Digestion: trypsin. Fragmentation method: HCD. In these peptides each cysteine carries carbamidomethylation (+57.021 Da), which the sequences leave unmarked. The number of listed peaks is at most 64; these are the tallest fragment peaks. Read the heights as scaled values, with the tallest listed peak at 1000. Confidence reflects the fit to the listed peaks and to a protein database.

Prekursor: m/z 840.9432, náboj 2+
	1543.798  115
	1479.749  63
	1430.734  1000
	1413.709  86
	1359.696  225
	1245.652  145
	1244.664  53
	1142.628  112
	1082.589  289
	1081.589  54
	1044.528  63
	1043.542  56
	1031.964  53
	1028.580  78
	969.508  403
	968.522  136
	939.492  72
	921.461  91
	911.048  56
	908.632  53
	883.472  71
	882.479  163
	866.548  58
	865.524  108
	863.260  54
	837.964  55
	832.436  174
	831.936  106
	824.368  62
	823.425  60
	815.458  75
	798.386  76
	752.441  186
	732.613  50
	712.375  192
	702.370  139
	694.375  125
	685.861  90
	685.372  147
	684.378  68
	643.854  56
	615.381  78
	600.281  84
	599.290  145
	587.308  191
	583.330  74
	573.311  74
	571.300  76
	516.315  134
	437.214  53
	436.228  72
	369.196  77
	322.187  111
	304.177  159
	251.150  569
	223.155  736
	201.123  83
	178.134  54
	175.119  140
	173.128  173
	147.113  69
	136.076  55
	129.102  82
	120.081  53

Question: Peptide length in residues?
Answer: 15 residues in total.

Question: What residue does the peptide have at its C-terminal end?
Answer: Arginine (R)

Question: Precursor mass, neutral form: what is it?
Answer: Using (m/z − 1.00728) × 2, the mass is 1679.872 Da.

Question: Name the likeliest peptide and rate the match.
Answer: HIANYISGIQ[+0.9840]TIGHR (high, 99%)

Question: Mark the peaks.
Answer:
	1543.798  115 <y14>
	1479.749  63 <?>
	1430.734  1000 <y13>
	1413.709  86 <y13-NH3>
	1359.696  225 <y12>
	1245.652  145 <y11>
	1244.664  53 <?>
	1142.628  112 <?>
	1082.589  289 <y10>
	1081.589  54 <?>
	1044.528  63 <?>
	1043.542  56 <?>
	1031.964  53 <?>
	1028.580  78 <?>
	969.508  403 <b9>
	968.522  136 <?>
	939.492  72 <?>
	921.461  91 <?>
	911.048  56 <?>
	908.632  53 <?>
	883.472  71 <?>
	882.479  163 <y8>
	866.548  58 <?>
	865.524  108 <?>
	863.260  54 <?>
	837.964  55 <?>
	832.436  174 <precursor-NH3++>
	831.936  106 <precursor-H2O++>
	824.368  62 <?>
	823.425  60 <?>
	815.458  75 <?>
	798.386  76 <?>
	752.441  186 <?>
	732.613  50 <?>
	712.375  192 <b6>
	702.370  139 <?>
	694.375  125 <?>
	685.861  90 <?>
	685.372  147 <?>
	684.378  68 <a6>
	643.854  56 <?>
	615.381  78 <?>
	600.281  84 <?>
	599.290  145 <b5>
	587.308  191 <?>
	583.330  74 <y5>
	573.311  74 <?>
	571.300  76 <a5>
	516.315  134 <?>
	437.214  53 <?>
	436.228  72 <b4>
	369.196  77 <y3>
	322.187  111 <b3>
	304.177  159 <b3-H2O>
	251.150  569 <b2>
	223.155  736 <a2>
	201.123  83 <int IS>
	178.134  54 <?>
	175.119  140 <y1>
	173.128  173 <int IS-CO>
	147.113  69 <?>
	136.076  55 <immonium Y>
	129.102  82 <?>
	120.081  53 <?>

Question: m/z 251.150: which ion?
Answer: m/z: 251.150 | Ion: b2 | Description: the first 2 residues (HI), charge 1+

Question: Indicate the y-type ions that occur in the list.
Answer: y1, y3, y5, y8, y10, y11, y12, y13 and y14.

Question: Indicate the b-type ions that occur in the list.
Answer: b2, b3, b4, b5, b6 and b9.

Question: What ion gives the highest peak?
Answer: That's y13 at m/z 1430.734, in other words the last 13 residues (ANYISGIQTIGHR), charge 1+.